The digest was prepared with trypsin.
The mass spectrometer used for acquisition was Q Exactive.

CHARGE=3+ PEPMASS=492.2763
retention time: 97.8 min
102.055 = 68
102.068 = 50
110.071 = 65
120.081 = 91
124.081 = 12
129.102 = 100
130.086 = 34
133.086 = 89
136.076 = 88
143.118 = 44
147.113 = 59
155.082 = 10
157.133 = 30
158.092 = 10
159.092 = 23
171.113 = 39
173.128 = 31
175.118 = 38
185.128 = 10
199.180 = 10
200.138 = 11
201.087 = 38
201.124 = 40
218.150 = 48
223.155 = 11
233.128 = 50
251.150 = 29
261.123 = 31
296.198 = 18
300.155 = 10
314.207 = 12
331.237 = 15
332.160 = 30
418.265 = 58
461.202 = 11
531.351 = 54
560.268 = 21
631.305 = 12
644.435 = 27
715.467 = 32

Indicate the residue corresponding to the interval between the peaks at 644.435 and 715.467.
Measured gap 71.032 versus residue mass 71.037: a match to alanine (A).

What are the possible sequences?
  VAEPYAEALLSLAK, probability 0.99

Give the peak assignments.
102.06 imm. E; 129.10 y1-H2O; 130.09 y1-NH3; 136.08 imm. Y; 143.12 a2; 147.11 y1; 157.13 int. AL-CO; 171.11 b2; 185.13 int. AL; 200.14 y2-H2O; 201.09 int. AE; 201.12 y2-NH3; 218.15 y2; 233.13 int. PY-CO; 261.12 int. PY; 300.16 b3; 314.21 y3-NH3; 331.24 y3; 332.16 int. PYA; 418.27 y4; 461.20 int. AEPY; 531.35 y5; 560.27 b5; 631.31 b6; 644.44 y6; 715.47 y7

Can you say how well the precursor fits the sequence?
m/z calculated: 492.2766. Resulting error: -0.6 ppm.

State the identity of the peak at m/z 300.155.
The peak at m/z 300.155 is b3: the first 3 residues (VAE), charge 1+.

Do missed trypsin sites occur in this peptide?
No, none.